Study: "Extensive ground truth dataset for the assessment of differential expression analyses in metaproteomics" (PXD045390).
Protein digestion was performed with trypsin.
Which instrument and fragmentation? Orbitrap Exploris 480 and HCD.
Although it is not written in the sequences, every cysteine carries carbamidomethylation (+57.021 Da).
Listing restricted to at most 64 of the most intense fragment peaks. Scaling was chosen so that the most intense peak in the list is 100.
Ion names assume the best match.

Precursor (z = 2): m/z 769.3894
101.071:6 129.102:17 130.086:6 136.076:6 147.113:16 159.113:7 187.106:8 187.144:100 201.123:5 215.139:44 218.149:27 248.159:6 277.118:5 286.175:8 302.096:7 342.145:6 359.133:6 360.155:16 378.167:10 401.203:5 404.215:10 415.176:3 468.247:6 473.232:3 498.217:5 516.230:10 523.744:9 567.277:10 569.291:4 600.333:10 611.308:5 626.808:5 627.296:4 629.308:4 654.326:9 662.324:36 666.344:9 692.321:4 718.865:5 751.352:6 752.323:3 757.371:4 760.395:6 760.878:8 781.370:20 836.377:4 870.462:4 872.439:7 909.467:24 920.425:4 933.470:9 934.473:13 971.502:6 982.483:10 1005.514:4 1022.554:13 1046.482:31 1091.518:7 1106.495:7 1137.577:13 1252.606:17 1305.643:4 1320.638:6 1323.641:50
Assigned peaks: {"129.102": "y1-H2O", "130.086": "y1-NH3", "136.076": "immonium Y", "147.113": "y1", "187.144": "a2", "201.123": "y2-NH3", "215.139": "b2", "218.149": "y2", "286.175": "b3", "302.096": "ADD internal", "378.167": "DVY internal", "401.203": "b4", "404.215": "y4", "498.217": "b5-H2O", "516.230": "b5", "567.277": "y5", "569.291": "y10 2+", "611.308": "b6-H2O", "626.808": "y11 2+", "629.308": "b6", "662.324": "y12 2+", "666.344": "y6", "718.865": "y13 2+", "760.878": "parent-NH3 2+", "781.370": "y7", "872.439": "b8", "909.467": "y8", "971.502": "b9", "1005.514": "y9-NH3", "1022.554": "y9", "1137.577": "y10", "1252.606": "y11", "1305.643": "y12-H2O", "1320.638": "b12", "1323.641": "y12"}
Peptide call: TIADDIKDVYGEAK - 99%
Chemical formula: C67H108N16O25
Calculated monoisotopic mass: 1536.7672 Da
Mass error: -1.9 ppm
Share of listed intensity explained: 71%
Bonds covered: 12 of 13
Observed mass: 1536.764 Da
Order taken from the database: G11-E12